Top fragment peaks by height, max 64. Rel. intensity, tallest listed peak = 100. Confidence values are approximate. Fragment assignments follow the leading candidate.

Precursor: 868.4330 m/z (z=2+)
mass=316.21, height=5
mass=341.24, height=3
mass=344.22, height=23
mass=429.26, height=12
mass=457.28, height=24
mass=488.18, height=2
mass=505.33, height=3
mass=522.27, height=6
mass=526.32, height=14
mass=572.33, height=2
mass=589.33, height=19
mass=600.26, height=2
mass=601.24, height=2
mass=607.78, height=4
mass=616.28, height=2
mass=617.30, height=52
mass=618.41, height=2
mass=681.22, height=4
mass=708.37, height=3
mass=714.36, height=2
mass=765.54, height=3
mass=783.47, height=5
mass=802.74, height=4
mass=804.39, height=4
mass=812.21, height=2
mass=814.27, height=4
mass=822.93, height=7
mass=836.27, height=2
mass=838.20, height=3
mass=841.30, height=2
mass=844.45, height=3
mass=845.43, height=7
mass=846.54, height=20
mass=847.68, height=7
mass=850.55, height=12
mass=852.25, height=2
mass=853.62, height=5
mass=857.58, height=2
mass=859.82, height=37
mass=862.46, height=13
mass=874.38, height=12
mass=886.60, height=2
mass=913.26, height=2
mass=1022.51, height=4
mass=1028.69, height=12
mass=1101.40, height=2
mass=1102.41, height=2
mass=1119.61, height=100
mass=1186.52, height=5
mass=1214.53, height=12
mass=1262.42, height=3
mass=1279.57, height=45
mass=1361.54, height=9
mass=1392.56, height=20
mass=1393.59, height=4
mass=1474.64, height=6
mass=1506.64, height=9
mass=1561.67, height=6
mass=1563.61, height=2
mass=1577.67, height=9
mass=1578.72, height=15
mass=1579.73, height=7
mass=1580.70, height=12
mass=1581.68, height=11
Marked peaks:
  1119.61 y9
  617.30 b3
  1279.57 y10
  859.82 precursor-H2O++
  457.28 b2
  344.22 b1
  846.54 a5
  1392.56 y11
  589.33 a3
  862.46 y7
  429.26 a2
  1214.53 b8
  874.38 b5
  1361.54 b9
  845.43 y7-NH3
  522.27 y4
  1561.67 b11
  1474.64 b10
  316.21 a1
  1186.52 a8
  1022.51 y8
  1393.59 y11 iso1
  505.33 y4-NH3
  765.54 y6
  844.45 y7-H2O
  708.37 y5
  1102.41 y9-NH3
  600.26 b3-NH3
  618.41 b3 iso1
  714.36 b4
Leading candidate: (tmt)-NLC(cam)PC(cam)PGWFISR
Estimated probability: 99%
Modified residues: a TMT 6/10/11-plex tag on the N-terminus, carbamidomethylation on C3 and carbamidomethylation on C5 | Chemical formula: C75[13C]4H119N20[15N]O19S2 | Mass error: -1.3 ppm | Share of listed intensity explained: 72% | Bonds covered: 11 of 11 | Protein match: GTPase-activating protein BEM2/IPL2 (BEM2, P39960) | Protein's organism: Saccharomyces cerevisiae | Measured neutral mass: 1734.851 Da | Order not fixed by the main ion series: none

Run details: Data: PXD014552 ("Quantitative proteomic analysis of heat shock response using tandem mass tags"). The sample analysed here came from Saccharomyces cerevisiae. Experimental condition: run type: fraction series; method: TMT 2-plex, multinotch SPS-MS3, Orbitrap Fusion; fraction: super-fraction 12. Low-resolution MS/MS; allow 0.5 m/z on fragment masses.